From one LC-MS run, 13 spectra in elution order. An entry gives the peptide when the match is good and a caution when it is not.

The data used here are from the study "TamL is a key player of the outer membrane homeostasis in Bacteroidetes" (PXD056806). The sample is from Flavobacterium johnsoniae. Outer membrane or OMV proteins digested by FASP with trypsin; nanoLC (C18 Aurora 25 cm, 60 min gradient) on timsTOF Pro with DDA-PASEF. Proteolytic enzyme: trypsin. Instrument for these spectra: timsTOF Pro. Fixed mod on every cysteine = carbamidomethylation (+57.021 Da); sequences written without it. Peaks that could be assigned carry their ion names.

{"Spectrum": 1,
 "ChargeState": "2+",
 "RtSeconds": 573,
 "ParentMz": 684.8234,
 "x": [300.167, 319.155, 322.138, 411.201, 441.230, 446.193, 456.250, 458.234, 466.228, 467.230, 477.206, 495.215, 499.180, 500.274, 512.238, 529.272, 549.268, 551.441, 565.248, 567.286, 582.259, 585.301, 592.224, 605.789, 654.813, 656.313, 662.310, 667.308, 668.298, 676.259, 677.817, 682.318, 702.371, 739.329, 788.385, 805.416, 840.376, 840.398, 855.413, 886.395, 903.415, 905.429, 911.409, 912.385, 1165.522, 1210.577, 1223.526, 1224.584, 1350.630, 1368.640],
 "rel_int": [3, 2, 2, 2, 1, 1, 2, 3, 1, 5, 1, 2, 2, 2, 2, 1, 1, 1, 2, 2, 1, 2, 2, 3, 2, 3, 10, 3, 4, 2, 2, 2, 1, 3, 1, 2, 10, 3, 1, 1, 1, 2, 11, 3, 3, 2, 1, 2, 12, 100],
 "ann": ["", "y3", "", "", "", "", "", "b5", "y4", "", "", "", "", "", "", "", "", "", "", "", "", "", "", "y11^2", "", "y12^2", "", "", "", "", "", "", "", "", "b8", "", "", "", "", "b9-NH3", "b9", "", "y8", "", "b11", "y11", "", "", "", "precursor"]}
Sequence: GTKNGTQTDFDGK
How sure: 90%
Other possibilities: -

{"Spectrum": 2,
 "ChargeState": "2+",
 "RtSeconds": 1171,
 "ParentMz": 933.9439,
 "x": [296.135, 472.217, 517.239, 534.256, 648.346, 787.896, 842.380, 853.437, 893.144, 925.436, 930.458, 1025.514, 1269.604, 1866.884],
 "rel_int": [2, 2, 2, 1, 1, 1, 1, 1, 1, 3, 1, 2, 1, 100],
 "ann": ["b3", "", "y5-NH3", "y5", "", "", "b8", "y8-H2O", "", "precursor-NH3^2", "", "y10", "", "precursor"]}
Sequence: TGHVGFNEPGSHINSGTR
How sure: 60%
Other possibilities: other (40%)

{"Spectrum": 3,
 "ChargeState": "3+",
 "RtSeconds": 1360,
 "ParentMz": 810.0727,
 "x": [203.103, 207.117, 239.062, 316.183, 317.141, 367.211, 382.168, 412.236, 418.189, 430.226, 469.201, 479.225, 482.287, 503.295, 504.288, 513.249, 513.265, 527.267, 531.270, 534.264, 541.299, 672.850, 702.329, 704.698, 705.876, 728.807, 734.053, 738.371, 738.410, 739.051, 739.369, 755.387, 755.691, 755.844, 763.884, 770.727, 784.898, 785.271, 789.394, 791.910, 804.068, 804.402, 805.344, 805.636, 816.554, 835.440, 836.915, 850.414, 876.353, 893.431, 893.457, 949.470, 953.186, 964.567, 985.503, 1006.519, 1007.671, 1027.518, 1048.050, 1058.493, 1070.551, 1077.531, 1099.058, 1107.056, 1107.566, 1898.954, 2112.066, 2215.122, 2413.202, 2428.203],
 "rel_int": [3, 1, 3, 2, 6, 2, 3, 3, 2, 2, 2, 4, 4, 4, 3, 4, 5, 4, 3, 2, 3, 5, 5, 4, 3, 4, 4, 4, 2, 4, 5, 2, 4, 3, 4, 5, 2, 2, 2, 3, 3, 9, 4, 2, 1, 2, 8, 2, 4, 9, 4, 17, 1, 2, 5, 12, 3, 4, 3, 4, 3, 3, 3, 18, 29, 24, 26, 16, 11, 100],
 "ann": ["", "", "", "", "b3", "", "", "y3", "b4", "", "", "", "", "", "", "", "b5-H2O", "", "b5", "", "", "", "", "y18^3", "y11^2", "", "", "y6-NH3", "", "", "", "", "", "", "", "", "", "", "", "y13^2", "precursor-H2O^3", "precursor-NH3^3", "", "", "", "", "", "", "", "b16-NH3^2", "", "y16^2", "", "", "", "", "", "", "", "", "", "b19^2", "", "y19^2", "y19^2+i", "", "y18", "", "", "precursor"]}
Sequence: SQTTILDSGDQQKRDELTHQK
How sure: 90%
Other possibilities: -

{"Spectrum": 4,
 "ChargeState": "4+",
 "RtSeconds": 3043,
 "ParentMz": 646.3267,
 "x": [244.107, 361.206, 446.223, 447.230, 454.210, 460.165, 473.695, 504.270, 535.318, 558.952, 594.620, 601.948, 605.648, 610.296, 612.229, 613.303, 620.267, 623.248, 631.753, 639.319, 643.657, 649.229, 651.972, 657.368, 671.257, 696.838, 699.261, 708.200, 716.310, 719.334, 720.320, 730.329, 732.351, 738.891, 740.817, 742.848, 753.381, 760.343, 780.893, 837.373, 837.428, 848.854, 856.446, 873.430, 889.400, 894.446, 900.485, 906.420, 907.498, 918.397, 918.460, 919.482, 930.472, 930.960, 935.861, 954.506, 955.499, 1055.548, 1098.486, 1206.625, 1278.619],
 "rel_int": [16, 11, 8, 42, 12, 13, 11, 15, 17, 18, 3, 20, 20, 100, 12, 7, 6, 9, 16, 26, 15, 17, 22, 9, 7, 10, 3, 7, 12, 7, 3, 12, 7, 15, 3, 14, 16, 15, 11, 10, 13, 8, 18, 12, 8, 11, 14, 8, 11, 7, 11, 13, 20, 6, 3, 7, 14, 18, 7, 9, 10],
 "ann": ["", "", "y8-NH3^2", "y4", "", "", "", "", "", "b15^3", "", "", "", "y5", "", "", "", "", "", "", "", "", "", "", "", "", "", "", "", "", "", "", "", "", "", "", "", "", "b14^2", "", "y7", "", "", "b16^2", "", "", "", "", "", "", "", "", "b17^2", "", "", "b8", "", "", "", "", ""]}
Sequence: IRLTGSYYHNANLGNANIYSANR
How sure: 90%
Other possibilities: -

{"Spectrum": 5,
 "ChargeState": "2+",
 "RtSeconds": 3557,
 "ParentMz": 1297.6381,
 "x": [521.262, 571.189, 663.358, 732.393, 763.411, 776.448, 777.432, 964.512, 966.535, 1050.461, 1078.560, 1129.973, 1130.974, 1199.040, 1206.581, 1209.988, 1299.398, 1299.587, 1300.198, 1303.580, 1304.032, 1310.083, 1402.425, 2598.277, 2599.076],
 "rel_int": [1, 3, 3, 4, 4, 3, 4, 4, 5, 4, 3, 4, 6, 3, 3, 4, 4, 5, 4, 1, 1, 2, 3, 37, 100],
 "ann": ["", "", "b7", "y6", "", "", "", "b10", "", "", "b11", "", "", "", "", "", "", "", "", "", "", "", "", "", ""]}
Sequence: KAGTAYAISTNTDIYEYNLETQK
How sure: 60%
Other possibilities: other (40%)

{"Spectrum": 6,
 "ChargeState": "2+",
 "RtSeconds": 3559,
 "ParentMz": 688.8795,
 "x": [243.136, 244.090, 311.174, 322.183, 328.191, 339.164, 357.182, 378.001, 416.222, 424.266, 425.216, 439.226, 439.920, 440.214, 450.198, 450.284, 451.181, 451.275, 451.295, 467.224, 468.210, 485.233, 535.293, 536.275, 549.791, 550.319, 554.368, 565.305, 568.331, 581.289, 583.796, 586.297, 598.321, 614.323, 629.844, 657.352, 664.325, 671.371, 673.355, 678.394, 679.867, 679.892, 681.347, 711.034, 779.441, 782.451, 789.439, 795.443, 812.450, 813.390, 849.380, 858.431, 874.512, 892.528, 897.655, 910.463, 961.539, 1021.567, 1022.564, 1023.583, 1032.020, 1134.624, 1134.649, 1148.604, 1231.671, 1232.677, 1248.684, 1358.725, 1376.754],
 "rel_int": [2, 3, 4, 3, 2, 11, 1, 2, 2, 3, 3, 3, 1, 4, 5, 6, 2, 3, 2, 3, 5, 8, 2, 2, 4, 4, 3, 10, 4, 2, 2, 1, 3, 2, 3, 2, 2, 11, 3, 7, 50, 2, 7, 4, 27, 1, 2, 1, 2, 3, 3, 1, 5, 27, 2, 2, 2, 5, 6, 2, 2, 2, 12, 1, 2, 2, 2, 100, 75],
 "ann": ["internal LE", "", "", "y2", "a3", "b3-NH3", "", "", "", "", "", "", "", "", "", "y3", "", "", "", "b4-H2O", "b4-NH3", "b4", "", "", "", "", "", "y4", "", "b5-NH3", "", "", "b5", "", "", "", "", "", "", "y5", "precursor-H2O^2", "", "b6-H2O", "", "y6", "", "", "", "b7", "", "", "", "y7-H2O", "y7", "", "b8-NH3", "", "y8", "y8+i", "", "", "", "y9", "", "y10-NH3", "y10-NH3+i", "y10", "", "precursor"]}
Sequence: QNLEITLDKFR
How sure: 99%
Other possibilities: -

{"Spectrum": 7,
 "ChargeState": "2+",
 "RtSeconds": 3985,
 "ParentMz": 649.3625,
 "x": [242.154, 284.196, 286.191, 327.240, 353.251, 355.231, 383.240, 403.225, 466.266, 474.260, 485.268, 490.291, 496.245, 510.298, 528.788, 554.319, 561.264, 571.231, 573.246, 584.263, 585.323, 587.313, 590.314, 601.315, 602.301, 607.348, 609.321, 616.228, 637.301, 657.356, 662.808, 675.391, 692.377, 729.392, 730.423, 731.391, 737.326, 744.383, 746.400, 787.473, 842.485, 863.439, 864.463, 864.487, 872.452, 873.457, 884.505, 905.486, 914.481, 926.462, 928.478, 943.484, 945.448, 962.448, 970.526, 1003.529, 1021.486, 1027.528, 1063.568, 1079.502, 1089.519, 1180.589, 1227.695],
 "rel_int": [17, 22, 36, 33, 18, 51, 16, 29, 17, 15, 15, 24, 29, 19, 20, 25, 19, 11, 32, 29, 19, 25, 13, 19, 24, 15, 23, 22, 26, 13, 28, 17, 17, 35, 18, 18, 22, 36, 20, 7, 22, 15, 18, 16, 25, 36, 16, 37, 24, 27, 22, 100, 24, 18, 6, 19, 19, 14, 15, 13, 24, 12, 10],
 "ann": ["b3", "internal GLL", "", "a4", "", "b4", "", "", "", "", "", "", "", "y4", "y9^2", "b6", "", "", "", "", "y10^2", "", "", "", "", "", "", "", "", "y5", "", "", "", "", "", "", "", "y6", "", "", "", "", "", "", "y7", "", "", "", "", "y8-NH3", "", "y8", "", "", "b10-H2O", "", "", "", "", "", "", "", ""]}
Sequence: AGLLAQSFVTYK
How sure: 99%
Other possibilities: -

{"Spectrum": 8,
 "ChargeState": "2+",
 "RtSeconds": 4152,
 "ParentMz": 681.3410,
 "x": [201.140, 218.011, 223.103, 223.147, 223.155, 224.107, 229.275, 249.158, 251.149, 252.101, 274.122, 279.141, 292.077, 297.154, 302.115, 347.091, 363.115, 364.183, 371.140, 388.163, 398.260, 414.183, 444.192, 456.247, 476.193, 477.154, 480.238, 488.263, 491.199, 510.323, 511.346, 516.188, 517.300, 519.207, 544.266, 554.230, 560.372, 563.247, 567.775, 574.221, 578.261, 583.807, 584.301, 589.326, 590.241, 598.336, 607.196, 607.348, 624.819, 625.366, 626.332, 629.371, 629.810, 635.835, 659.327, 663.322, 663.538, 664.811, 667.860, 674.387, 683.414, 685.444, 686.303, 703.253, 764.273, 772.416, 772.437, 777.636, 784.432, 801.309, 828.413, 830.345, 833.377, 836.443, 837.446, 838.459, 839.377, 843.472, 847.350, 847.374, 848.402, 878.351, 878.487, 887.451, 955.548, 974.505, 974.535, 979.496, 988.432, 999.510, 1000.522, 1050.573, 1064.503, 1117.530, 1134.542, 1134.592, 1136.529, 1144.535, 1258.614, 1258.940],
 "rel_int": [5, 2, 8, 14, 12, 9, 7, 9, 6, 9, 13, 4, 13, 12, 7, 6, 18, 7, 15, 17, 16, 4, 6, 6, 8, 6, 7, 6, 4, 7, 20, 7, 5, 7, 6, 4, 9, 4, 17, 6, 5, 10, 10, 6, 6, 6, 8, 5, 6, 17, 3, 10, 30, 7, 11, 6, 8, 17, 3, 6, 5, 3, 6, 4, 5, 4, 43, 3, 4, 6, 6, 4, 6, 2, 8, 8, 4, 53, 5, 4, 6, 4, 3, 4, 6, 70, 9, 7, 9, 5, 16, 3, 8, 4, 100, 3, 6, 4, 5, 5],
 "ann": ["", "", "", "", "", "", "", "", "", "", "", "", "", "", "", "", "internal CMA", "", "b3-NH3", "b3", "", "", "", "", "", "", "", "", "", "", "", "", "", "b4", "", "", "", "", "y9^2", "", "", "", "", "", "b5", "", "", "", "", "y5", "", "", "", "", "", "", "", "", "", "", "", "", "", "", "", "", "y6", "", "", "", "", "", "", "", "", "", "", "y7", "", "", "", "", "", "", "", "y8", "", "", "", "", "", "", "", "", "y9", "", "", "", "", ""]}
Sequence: NICMAFDLHLK
How sure: 99%
Other possibilities: -

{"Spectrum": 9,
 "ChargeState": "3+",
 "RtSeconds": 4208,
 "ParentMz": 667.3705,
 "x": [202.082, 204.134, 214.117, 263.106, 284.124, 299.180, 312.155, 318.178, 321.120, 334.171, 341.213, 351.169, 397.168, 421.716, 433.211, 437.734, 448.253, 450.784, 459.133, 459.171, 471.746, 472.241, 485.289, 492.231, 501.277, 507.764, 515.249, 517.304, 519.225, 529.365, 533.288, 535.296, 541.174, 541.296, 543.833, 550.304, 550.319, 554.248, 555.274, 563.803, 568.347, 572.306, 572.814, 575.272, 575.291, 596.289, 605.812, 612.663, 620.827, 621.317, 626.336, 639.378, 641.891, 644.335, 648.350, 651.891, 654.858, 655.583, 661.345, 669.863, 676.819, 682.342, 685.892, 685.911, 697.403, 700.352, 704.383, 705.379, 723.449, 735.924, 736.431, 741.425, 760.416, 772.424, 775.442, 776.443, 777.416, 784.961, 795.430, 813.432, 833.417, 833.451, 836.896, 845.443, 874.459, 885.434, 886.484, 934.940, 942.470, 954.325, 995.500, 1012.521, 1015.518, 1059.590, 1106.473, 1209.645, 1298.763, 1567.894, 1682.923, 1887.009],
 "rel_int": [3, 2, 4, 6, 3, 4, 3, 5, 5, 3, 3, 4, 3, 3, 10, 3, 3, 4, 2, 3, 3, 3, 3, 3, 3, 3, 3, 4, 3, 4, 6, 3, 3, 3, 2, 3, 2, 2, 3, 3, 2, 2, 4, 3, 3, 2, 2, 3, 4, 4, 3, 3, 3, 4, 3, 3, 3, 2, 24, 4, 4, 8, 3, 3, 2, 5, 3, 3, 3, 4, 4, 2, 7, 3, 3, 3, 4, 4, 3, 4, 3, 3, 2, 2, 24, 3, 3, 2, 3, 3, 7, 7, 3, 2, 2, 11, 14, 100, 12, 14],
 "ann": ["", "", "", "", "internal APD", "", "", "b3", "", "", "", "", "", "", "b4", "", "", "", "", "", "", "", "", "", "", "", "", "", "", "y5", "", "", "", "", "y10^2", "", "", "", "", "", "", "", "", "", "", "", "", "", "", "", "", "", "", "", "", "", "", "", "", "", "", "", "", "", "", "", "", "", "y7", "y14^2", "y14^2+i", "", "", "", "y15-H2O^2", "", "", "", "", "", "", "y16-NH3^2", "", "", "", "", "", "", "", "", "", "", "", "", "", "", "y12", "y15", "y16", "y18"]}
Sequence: LGFDPTAPDLHLGHAVVLK
How sure: 90%
Other possibilities: -
Probably mixed in: EALKEEIEAINVQLSEGK [z=3] - y2 at 204.13 | b6 at 700.35 | y7 at 760.42 | b7 at 813.43 | y8 at 874.46 | b8 at 942.47

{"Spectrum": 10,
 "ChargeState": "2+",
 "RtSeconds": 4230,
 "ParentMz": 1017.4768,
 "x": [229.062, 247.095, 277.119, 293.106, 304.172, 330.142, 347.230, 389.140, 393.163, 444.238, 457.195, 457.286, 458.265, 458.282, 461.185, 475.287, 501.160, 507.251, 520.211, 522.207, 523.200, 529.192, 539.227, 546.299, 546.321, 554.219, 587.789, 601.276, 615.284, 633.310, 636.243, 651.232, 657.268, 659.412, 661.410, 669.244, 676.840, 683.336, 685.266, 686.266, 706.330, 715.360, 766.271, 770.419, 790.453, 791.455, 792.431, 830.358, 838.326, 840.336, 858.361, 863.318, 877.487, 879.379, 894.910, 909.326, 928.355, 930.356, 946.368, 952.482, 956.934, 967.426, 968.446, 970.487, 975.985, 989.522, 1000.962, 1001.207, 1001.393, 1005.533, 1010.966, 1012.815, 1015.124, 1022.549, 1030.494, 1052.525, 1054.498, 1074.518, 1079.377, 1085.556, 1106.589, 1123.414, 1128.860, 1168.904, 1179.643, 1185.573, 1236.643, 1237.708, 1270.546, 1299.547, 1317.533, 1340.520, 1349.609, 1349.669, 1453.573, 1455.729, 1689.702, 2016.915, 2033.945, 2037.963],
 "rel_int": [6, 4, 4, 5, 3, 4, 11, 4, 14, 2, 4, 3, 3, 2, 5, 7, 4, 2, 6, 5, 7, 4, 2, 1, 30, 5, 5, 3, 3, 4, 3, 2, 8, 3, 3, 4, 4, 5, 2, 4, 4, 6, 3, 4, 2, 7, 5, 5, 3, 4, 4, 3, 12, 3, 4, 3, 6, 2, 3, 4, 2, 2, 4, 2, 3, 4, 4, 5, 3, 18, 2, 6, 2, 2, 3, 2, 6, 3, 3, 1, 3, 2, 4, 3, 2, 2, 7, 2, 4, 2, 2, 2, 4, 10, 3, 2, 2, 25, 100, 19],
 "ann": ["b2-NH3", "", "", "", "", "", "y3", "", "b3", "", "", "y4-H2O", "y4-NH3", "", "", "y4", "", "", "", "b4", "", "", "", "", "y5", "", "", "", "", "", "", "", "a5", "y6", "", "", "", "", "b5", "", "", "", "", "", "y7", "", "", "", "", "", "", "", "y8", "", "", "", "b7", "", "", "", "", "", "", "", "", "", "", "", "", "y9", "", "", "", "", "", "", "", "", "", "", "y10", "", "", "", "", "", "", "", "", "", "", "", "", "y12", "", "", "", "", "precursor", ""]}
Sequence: MNFEYNETQSMIAQSIK
How sure: 90%
Other possibilities: -

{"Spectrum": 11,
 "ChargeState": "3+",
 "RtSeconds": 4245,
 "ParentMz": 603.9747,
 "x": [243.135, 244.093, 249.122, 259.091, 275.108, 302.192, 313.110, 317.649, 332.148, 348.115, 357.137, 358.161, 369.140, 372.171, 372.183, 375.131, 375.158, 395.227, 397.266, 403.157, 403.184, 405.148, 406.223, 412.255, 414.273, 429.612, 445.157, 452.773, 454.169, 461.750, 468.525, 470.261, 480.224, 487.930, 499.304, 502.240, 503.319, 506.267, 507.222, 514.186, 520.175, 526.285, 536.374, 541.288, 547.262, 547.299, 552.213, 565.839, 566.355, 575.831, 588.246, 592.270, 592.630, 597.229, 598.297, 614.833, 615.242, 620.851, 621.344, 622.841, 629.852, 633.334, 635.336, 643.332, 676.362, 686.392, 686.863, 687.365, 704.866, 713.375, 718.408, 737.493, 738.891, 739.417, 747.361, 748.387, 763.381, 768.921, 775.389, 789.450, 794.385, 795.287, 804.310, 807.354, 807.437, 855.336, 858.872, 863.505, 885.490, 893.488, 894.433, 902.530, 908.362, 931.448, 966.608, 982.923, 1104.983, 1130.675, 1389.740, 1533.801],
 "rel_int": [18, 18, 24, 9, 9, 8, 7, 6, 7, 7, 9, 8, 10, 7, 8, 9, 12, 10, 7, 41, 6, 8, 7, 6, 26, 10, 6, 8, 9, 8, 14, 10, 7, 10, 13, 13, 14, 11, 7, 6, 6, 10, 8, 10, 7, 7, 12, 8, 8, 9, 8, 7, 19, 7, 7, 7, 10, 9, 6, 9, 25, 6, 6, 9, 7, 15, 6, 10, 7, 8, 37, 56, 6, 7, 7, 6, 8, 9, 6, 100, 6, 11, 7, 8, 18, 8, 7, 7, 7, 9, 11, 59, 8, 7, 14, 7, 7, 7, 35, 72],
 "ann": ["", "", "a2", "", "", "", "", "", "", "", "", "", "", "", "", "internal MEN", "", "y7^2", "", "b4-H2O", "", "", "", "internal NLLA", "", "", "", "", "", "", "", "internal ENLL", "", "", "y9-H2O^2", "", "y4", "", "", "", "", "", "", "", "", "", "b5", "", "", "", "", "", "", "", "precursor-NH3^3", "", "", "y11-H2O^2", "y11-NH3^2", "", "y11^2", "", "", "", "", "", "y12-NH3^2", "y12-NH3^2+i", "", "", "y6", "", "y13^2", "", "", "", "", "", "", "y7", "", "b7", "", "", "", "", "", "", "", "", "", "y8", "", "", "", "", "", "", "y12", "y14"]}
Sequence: EFGSMENLLANTDKLK
How sure: 99%
Other possibilities: -

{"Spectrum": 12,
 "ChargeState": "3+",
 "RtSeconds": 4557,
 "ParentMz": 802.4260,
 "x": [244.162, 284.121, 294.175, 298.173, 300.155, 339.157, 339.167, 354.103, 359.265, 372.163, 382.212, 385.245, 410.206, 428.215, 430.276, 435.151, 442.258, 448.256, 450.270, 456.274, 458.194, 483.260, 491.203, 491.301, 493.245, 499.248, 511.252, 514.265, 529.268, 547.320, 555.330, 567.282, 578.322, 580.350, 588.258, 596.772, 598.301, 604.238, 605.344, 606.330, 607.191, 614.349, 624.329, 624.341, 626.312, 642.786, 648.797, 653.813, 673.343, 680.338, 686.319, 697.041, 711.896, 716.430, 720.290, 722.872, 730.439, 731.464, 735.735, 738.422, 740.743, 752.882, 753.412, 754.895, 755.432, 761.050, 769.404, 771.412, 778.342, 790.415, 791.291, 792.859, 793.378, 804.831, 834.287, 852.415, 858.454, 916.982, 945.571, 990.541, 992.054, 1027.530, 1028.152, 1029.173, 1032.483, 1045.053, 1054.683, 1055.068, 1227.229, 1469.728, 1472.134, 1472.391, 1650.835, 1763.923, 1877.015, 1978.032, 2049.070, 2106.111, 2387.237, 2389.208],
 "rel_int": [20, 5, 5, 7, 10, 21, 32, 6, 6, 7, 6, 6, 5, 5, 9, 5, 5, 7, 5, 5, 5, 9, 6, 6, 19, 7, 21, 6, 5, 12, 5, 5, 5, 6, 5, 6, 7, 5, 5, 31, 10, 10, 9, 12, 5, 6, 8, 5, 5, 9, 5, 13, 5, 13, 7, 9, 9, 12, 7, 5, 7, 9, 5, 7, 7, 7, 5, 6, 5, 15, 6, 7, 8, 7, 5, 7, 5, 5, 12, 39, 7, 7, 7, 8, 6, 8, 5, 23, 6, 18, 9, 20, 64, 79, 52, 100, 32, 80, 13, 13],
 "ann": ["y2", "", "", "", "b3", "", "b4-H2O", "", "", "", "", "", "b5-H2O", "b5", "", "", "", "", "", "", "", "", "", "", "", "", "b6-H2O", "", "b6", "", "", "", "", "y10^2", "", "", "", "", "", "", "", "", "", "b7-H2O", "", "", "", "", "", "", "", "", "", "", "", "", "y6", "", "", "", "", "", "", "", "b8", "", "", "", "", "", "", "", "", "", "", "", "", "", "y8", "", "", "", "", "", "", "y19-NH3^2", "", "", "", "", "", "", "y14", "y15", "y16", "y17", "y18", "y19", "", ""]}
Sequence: EGLGATLINDDFDVSKPYLLPK
How sure: 90%
Other possibilities: -

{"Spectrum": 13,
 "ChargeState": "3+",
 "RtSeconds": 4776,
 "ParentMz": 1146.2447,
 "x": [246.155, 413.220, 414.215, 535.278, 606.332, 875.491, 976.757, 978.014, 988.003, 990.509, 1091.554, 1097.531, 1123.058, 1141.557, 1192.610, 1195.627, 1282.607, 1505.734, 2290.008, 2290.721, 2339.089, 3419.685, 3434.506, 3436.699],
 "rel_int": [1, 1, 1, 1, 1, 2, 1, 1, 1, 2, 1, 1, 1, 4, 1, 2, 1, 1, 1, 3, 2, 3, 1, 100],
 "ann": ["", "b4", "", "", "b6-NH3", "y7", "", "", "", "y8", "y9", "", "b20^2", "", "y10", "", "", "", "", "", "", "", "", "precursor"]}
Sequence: QLGNPIVSTSIRDEDDVIEYTTDPELIFEK
How sure: 60%
Other possibilities: other (40%)